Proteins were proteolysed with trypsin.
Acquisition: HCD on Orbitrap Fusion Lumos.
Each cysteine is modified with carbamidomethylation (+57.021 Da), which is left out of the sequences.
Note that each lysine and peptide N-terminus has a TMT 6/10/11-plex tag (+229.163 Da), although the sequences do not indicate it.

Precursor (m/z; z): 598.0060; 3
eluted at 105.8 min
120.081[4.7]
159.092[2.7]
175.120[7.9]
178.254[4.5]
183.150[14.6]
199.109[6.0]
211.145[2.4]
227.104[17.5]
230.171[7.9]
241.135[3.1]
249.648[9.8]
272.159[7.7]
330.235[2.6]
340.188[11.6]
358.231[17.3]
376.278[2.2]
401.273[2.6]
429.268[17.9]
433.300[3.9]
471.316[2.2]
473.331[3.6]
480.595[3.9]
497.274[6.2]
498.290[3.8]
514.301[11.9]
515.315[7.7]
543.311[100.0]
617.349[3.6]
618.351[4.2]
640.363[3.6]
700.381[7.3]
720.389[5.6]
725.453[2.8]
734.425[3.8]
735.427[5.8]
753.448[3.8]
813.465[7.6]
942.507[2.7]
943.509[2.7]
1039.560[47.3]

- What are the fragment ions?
  175.120	y1 +R
514.301	y4 +PIE
700.381	y5 +W
813.465	y6 +I
942.507	y7 +E
1039.560	y8 +P
358.231	b1 +Q
429.268	b2 +A
543.311	b3 +N
640.363	b4 +P
753.448	b5 +I
497.274	y4-NH3
330.235	a1
401.273	a2
515.315	a3
725.453	a5
183.150	internal PI-CO
199.109	internal PE-CO
211.145	internal PI
227.104	internal PE
340.188	internal IPE
159.092	imm W
230.171	tag ion
943.509	y7 M+1

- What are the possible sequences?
  QANPIPEIWPIER
How sure: 99%
Lower-ranked matches: none in contention

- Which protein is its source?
  Malate dehydrogenase (Oxaloacetate-decarboxylating) (NADP(+)) (Dhaf_3085, B8G047), residues 290 to 302.

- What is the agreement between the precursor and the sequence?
  The theoretical value, m/z 598.0033, yields a relative error of +4.4 ppm.

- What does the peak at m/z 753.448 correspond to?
  For m/z 753.448, the assignment is b5: the first 5 residues (QANPI), charge 1+.